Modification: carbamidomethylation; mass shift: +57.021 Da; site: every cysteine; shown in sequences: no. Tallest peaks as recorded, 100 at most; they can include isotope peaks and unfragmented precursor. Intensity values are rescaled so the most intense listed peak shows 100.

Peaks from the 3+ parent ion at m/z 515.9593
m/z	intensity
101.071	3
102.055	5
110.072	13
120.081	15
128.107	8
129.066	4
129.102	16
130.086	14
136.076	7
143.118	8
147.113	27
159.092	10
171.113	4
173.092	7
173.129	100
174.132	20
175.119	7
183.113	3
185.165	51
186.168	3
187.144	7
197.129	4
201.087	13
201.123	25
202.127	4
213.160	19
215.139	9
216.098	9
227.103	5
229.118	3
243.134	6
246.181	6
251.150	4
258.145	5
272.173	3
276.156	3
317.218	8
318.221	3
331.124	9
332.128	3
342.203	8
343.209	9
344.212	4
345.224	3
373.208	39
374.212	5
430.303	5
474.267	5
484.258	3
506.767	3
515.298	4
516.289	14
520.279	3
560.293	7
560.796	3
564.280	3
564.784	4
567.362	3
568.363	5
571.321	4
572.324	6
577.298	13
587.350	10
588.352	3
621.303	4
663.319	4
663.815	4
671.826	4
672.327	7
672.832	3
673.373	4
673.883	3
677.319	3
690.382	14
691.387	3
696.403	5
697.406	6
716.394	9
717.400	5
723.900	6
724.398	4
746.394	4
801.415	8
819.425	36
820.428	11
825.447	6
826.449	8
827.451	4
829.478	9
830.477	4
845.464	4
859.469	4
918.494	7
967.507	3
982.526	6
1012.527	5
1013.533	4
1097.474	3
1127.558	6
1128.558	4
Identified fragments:
immonium E: 102.055
immonium H: 110.072
y1-H2O: 129.102
y1-NH3: 130.086
y1: 147.113
a2: 173.129
a2 M+1: 174.132
b2-H2O: 183.113
b2: 201.123
b2 M+1: 202.127
y2-H2O: 258.145
y2: 276.156
b6-H2O 2+: 342.203
y9 2+: 560.293
y9 2+ M+1: 560.796
y11 2+: 673.373
y12 2+: 723.900
y12 2+ M+1: 724.398
y6: 746.394
y7: 845.464
y8: 982.526
Possible identities:
* VTLLHHVLEEVEK [very high, 99%]
PTMs: none
Chemical formula: C70H116N18O21
Precursor mass error: -0.1 ppm
Intensity explained: 32%
Bond coverage: 8 of 12
From protein: Inverted formin-2 (Inf2, Q0GNC1)
Protein positions: 831-843
Organism: Mus musculus
Order not shown by the fragments: L8-V11
Probable second peptide in the scan: SLTNDWEEHLAVK, charge 3, m/z 514.59; its peaks: y2 246.181, y3 317.218, y4 430.303, y5 567.362, y6 696.403, y7 825.447

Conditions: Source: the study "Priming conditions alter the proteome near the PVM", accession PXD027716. The sample was prepared from Mus musculus. Sample details: strain: T. gondii ME49 expressing GFP and luciferase; material: bone marrow-derived dendritic cells; treatment: Toxoplasma gondii infection; time: 2 h post-infection. Digestion protease: trypsin. Acquired on Q Exactive HF with HCD.